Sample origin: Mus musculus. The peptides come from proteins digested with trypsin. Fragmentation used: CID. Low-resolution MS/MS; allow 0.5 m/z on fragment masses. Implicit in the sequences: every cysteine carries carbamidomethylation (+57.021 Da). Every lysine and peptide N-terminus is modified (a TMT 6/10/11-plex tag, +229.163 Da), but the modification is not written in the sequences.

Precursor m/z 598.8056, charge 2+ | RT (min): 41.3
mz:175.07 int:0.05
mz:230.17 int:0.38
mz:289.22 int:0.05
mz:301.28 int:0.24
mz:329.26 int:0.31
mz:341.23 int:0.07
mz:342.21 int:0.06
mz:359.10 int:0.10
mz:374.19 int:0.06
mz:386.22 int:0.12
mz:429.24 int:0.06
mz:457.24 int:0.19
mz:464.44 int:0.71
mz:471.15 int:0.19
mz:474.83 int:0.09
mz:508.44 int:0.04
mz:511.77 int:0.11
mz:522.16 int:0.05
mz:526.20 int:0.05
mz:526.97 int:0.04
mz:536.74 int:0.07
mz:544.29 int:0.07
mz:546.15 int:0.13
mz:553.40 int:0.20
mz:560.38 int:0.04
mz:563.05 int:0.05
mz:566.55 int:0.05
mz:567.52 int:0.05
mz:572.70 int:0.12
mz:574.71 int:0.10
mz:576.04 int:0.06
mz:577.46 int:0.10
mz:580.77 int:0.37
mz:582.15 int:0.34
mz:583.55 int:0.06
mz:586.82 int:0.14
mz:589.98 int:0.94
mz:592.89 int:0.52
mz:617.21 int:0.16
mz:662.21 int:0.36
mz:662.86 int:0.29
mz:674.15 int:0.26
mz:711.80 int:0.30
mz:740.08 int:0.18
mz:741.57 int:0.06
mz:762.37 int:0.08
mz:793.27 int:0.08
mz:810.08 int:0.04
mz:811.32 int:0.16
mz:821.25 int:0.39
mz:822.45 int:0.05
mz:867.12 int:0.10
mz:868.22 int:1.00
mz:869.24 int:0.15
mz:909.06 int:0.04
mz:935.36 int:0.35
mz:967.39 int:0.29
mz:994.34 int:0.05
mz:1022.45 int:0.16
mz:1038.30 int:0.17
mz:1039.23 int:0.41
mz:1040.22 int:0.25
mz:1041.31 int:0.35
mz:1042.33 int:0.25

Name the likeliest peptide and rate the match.
VGACGFNSR - 99%

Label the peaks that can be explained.
175.07: y1 +R
740.08: y6
811.32: y7 +A
868.22: y8 +G
329.26: b1 +V
386.22: b2 +G
457.24: b3 +A
617.21: b4 +C
674.15: b5 +G
821.25: b6 +F
935.36: b7 +N
1022.45: b8 +S
359.10: y3-NH3
563.05: y5-NH3
301.28: a1
429.24: a3
994.34: a8
793.27: y7-H2O or a6
589.98: parent-H2O++
822.45: b6 13C
869.24: y8 13C

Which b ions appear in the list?
b1, b2, b3, b4, b5, b6, b7 and b8.

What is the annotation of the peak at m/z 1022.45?
m/z 1022.45 is b8: the first 8 residues (VGACGFNS), charge 1+.